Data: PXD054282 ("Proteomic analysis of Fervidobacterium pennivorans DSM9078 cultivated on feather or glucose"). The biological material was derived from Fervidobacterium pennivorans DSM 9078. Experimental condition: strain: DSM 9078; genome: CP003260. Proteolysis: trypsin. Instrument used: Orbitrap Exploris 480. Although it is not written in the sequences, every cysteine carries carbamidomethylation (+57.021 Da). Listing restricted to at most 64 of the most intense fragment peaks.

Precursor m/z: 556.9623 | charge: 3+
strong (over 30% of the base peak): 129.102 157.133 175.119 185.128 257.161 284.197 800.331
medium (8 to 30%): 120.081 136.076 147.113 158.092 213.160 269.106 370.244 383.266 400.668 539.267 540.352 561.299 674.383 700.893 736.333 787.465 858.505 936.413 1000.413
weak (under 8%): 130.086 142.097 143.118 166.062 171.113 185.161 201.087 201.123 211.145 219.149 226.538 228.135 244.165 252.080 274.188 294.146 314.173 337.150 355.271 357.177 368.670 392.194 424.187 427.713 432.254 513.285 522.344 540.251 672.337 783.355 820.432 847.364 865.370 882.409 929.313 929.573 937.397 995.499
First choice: MHKDEVAALIEKER
Reliability: almost certain
Modifications: none
Elemental formula: C71H121N21O23S
Monoisotopic mass: 1667.8665 Da
Share of listed intensity explained: 27%
Backbone bonds with an ion: 8 of 13
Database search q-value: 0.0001
Protein's organism: Fervidobacterium pennivorans
Precursor neutral mass: 1667.865 Da
Order taken from the database: K3-A7, K12-E13
Annotation:
  175.119 y1
  674.383 y5
  561.299 y4
  269.106 b2
  158.092 y1-NH3
  787.465 y6
  858.505 y7
  700.893 y12²⁺
  432.254 y3
  882.409 b8
  513.285 y13³⁺
  995.499 b9